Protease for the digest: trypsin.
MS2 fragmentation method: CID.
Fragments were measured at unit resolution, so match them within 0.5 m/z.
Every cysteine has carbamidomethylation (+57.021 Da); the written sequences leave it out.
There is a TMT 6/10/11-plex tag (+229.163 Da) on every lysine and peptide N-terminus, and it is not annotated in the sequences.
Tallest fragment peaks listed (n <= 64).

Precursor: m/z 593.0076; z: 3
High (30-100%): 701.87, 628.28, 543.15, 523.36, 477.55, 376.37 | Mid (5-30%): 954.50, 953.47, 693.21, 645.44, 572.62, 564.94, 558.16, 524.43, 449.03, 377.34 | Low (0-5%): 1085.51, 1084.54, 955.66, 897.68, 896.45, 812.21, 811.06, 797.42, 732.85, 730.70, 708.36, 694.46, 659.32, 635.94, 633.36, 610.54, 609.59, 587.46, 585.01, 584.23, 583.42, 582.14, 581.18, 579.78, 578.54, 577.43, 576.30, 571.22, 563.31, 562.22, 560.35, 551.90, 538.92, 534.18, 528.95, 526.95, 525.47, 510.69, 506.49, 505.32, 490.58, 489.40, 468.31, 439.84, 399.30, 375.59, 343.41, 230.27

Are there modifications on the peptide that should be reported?
None.

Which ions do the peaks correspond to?
628.28 (b11++), 523.36 (y2), 543.15 (b9++), 477.55 (b8++), 376.37 (y1), 701.87 (b12++), 524.43 (y2 M+1), 953.47 (b8), 954.50 (b8 M+1), 377.34 (y1 M+1), 1084.54 (b9), 1085.51 (b9 M+1), 505.32 (y2-H2O), 896.45 (b7), 797.42 (b6)

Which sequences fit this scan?
1. LPGGNEVGMVAFK (prob. 99%)

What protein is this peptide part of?
Acetyl-CoA carboxylase 2 (ACACB, O00763), residues 1762 to 1774.

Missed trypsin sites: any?
None.

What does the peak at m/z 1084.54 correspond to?
m/z 1084.54 is assigned as b9, that is, the first 9 residues (LPGGNEVGM), charge 1+.